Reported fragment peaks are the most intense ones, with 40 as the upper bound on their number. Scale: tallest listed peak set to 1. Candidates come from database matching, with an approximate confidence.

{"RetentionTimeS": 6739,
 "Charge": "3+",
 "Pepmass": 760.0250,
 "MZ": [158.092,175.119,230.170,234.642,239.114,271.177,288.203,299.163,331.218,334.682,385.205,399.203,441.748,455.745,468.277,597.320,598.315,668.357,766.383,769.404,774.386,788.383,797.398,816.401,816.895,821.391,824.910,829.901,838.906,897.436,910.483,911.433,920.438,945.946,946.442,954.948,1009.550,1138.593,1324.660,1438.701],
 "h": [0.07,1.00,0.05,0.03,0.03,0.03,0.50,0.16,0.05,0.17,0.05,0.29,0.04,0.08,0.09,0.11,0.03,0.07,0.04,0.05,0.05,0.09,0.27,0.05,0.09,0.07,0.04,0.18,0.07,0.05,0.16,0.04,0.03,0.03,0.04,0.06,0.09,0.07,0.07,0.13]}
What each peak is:
175.119 y1 +R
288.203 y2 +I
331.218 b1 +[TMT6plex]-T
468.277 b2 +H
234.642 b2^2
597.320 b3 +E
299.163 b3^2
668.357 b4 +A
334.682 b4^2
797.398 b5 +E
399.203 b5^2
910.483 b6 +I
455.745 b6^2
1009.550 b7 +V
1138.593 b8 +E
598.315 b9^2 +G
1324.660 b10 +E
1438.701 b11 +N
788.383 b12^2 +H
838.906 b13^2 +T
920.438 b14^2 +Y
158.092 y1-NH3
271.177 y2-NH3
829.901 b13-H2O^2
911.433 b14-H2O^2
769.404 a5
239.114 internal HT
230.170 cleaved tag
Hits:
1. [TMT6plex]-THEAEIVEGENHTYC[Trioxidation]IR	fairly confident
PTMs: a TMT 6/10/11-plex tag on the N-terminus and trioxidation on C15
Error: -0.1 ppm
Explained intensity: 87%
Cleavages seen: 16 of 16
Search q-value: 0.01
Species: Homo sapiens
Observed mass: 2277.053 Da

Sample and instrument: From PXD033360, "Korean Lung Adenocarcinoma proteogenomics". The biological material was derived from Homo sapiens. Sample conditions: material: lung tissue; clinical group: never-smoker lung adenocarcinoma without EGFR or ALK alteration; extract: tryptic peptides, high-pH reversed-phase fraction, global proteome; fraction: 22. Proteolytic enzyme: trypsin. The mass spectrometer used was Q Exactive, with HCD as the fragmentation method.